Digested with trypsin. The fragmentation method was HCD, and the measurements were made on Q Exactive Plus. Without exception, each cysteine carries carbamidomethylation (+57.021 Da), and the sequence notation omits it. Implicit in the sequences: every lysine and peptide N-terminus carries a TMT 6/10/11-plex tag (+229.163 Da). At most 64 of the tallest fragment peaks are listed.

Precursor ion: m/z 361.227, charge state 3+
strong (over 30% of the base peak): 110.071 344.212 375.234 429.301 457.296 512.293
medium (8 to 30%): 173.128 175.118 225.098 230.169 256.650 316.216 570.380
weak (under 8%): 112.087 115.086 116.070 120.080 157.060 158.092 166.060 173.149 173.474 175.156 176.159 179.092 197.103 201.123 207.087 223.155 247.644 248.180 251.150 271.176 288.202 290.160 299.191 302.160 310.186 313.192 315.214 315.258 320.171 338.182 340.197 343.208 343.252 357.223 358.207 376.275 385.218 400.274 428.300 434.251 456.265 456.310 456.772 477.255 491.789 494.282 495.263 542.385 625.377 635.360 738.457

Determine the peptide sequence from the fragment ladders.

Precursor record: m/z 361.227 | charge 3+ | neutral mass 1080.659 Da.

y series, read from the C-terminus, beginning at water plus a proton (19.018):
y1 175.118: +156.100 = R
y2 288.202: +113.084 = L/I
y3 375.234: +87.032 = S
y4 512.293: +137.059 = H
y5 625.377: +113.084 = L/I
y6 738.457: +113.080 = L/I
Intact peptide (MH+) less the final y ion: 343.21 = N with the terminal +229.16

Reading from the N-terminal end, the b series starts at a proton (1.007):
b1 344.212: +343.205 = N with the terminal +229.16
b2 457.296: +113.084 = L/I
b3 570.380: +113.084 = L/I

The matched peptide is NLLHSIR, calculated mass 1080.661 Da. The mass differences alone cannot distinguish L from I.

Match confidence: almost certain, 99%
What each peak is: immonium H at 110.07; immonium R-NH3 at 112.09; y1-NH3 at 158.09; internal SI-CO at 173.13; y1 at 175.12; internal HS-CO at 197.10; internal SI at 201.12; internal HS-H2O at 207.09; internal LH-CO at 223.16; internal HS at 225.10; cleaved tag at 230.17; y4-H2O++ at 247.64; internal LH at 251.15; y4++ at 256.65; y2-NH3 at 271.18; y2 at 288.20; y5++ at 313.19; a1 at 316.22; internal LHS-H2O at 320.17; internal LHS at 338.18; b1 at 344.21; y3-H2O at 357.22; y3-NH3 at 358.21; y3 at 375.23; a2 at 429.30; b2 at 457.30; y4-H2O at 494.28; y4-NH3 at 495.26; y4 at 512.29; a3 at 542.39; b3 at 570.38; y5 at 625.38; y6 at 738.46